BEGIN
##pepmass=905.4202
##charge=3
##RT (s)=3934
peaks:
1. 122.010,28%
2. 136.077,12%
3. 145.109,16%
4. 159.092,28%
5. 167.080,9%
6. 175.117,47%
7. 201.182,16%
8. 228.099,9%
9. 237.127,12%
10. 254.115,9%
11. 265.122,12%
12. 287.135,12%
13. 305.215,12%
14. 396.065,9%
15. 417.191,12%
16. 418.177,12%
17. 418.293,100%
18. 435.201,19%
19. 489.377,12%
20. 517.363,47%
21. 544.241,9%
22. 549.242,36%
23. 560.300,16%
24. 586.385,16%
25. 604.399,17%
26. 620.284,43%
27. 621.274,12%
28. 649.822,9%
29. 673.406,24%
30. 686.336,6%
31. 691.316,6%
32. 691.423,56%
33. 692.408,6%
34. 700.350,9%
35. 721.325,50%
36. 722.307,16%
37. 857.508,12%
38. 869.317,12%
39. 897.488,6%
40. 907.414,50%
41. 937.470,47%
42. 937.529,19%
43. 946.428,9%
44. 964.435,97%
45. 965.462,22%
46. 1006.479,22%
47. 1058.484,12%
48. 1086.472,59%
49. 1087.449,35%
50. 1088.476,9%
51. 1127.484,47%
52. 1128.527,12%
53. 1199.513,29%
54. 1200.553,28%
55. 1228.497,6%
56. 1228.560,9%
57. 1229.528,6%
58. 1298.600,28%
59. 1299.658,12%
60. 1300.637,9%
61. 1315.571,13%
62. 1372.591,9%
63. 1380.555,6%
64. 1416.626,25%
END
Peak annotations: y1 +R = 175.117, y3 +ME = 435.201, y4 +N = 549.242, y5 +A = 620.284, y6 +T = 721.325, y7 +W = 907.414, y8 +G = 964.435, y9 +Y = 1127.484, y10 +T = 1228.560, y11 +S = 1315.571, y12 +T = 1416.626, b1 +(itraq8)-L = 418.293, b2 +V = 517.363, b3 +S = 604.399, b4 +S = 691.423, b6 +PC(mmts) = 937.470, b7 +C(mmts) = 1086.472, y2-NH3 = 287.135, y3-H2O = 417.191, y3-NH3 = 418.177, y8-H2O = 946.428, b3-H2O = 586.385, b4-H2O = 673.406, a2 = 489.377, a7 = 1058.484, imm. Y = 136.077, imm. W = 159.092
Rank 1: (itraq8)-LVSSPC(mmts)C(mmts)IVTSTYGWTANMER (secure, 99%)
Modifications: an iTRAQ 8-plex tag on the N-terminus, methylthio (MMTS) blocking on C6 and methylthio (MMTS) blocking on C7 | Molecular formula: C108[13C]7H184N29[15N]O35S5 | Error: +1.4 ppm | Matched intensity: 64% | Bond coverage: 17 of 20 | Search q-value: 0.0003 | Species: Homo sapiens

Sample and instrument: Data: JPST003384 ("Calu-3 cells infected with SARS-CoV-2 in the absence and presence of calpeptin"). The material is from Homo sapiens. Recorded for this sample: strain: Calu-3; material: cells. The proteins had been digested by trypsin. Which instrument? TripleTOF 5600.